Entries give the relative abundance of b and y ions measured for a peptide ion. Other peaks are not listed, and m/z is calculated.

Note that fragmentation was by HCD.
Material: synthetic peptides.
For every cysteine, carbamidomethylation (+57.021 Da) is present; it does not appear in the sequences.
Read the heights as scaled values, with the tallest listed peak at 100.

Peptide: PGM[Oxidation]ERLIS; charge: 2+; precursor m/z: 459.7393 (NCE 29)
106.050 9 y1
155.081 20 b2
219.134 5 y2
294.134 20 b5²⁺
302.117 6 b3
350.676 66 b6²⁺
407.218 53 b7²⁺
431.159 2 b4
488.319 8 y4
587.261 9 b5
617.362 19 y5
700.345 34 b6
764.397 27 y6
813.429 7 b7
821.419 100 y7

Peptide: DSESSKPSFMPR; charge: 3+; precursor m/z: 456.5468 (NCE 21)
175.119 2 y1
203.066 27 b2
272.172 9 y2
332.109 3 b3
367.686 10 y6²⁺
403.212 8 y3
419.141 3 b4
431.734 6 y7²⁺
475.250 15 y8²⁺
518.766 100 y9²⁺
550.281 3 y4
583.287 85 y10²⁺
626.803 6 y11²⁺
637.313 4 y5
734.365 22 y6
965.421 2 b9

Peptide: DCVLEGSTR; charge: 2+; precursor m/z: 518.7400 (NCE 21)
175.119 1 y1
276.065 62 b2
276.167 3 y2
363.199 3 y3
375.133 51 b3
381.211 1 y7²⁺
420.220 39 y4
461.227 5 y8²⁺
488.217 18 b4
549.263 57 y5
617.260 10 b5
662.347 100 y6
674.281 1 b6
761.415 61 y7